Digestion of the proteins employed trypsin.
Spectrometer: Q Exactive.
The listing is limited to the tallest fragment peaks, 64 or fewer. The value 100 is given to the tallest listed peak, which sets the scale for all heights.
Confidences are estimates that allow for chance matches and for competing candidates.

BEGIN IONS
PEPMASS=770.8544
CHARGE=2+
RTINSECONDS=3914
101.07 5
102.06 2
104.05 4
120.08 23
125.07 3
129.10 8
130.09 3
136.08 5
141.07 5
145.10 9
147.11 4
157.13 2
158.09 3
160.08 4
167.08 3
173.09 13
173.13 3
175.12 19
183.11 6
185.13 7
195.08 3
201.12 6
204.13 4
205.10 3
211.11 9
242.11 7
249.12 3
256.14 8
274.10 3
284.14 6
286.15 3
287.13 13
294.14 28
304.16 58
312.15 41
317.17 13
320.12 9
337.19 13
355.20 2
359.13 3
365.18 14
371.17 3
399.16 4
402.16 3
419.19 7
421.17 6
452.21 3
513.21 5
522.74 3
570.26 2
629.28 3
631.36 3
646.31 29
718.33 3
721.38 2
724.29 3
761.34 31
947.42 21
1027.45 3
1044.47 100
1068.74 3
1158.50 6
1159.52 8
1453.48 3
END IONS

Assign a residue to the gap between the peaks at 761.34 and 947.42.
The spacing of 186.08 matches tryptophan (W), whose residue mass is 186.08.

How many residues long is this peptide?
Number of residues: 13.

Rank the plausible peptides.
1. [Gln->pyro-Glu]-QVTANPWDNIDER | 0.99

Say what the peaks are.
imm. Q (101.07), imm. E (102.06), int(TA-CO) (145.10), y1-NH3 (158.09), int(TA) (173.09), int(VT-CO) (173.13), y1 (175.12), a2 (183.11), int(VT) (201.12), b2 (211.11), int(PW-CO) (256.14), int(PW) (284.14), y2-NH3 (287.13), b3-H2O (294.14), y2 (304.16), b3 (312.15), b4-H2O (365.18), int(PWD) (399.16), y3-NH3 (402.16), y3 (419.19), int(NPWD) (513.21), y8^2 (522.74), y5-NH3 (629.28), y5 (646.31), y6 (761.34), y7 (947.42), y8-NH3 (1027.45), y8 (1044.47)

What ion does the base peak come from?
The identity of the m/z 1044.47 peak is y8: the last 8 residues (PWDNIDER), charge 1+.

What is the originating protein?
Cytidylate kinase (cmk, A0AA87NSD3, Treponema medium), residues 588 to 600.

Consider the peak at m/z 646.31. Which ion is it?
The ion at m/z 646.31 is y5, corresponding to the last 5 residues (NIDER), charge 1+.